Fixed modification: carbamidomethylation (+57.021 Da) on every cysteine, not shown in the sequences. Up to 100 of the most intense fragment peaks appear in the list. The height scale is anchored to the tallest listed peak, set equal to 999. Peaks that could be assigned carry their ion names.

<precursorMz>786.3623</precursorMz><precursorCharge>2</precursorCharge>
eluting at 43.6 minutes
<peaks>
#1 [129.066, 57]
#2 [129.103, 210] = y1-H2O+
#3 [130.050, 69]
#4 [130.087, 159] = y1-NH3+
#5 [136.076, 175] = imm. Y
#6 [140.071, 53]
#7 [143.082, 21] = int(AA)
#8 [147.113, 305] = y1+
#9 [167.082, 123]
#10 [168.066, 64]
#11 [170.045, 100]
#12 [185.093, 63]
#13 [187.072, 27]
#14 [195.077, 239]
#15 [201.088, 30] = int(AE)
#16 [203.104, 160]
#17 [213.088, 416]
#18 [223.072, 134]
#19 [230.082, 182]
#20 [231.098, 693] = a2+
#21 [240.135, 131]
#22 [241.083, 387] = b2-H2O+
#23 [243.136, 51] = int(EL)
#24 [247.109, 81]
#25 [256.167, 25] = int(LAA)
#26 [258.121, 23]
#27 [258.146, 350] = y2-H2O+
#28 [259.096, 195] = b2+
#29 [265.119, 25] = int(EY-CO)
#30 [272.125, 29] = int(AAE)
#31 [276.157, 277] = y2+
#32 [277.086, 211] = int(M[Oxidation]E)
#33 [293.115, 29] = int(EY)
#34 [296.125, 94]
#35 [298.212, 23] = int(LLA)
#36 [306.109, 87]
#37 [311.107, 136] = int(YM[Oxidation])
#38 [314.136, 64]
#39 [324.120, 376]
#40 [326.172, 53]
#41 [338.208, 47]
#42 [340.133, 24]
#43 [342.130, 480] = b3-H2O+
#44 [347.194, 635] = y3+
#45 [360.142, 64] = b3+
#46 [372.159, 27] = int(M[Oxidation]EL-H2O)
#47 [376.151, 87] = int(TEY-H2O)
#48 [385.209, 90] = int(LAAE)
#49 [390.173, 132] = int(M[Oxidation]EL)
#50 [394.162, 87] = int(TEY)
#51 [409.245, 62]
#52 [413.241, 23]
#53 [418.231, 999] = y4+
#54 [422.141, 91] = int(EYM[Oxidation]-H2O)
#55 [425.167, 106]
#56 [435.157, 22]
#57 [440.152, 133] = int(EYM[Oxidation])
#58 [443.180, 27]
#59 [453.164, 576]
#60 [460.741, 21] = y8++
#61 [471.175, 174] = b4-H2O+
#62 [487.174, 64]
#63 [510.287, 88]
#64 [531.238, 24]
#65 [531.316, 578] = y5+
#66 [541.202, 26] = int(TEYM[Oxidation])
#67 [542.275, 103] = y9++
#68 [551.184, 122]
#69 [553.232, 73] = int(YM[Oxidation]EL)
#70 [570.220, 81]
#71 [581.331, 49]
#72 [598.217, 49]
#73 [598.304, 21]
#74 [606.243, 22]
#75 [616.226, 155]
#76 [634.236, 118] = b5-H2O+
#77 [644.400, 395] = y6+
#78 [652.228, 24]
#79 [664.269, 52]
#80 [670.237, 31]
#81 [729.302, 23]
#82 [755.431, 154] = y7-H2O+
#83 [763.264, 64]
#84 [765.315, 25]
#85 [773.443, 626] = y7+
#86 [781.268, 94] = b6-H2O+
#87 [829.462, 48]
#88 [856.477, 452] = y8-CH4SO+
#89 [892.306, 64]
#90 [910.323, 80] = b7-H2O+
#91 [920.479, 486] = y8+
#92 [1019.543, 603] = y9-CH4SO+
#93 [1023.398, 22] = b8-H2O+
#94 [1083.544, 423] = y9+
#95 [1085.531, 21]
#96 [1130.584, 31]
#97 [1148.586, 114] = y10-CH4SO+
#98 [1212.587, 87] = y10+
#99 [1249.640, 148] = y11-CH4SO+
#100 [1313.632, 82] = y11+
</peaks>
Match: EETEYM[Oxidation]ELLAAEK
Confidence in the match: firm, 99%
Lower-ranked matches: none
Modifications: oxidation on M6 | Theoretical neutral mass: 1570.7073 Da | Precursor mass error: +1.8 ppm | Protein: Transmembrane and coiled-coil domain-containing protein 3 (TMCO3, Q6UWJ1) | Residues: 149-161 | Measured neutral mass: 1570.710 Da

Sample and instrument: Sample species: Homo sapiens. Proteolysis was carried out with trypsin. For these spectra the fragmentation method was HCD.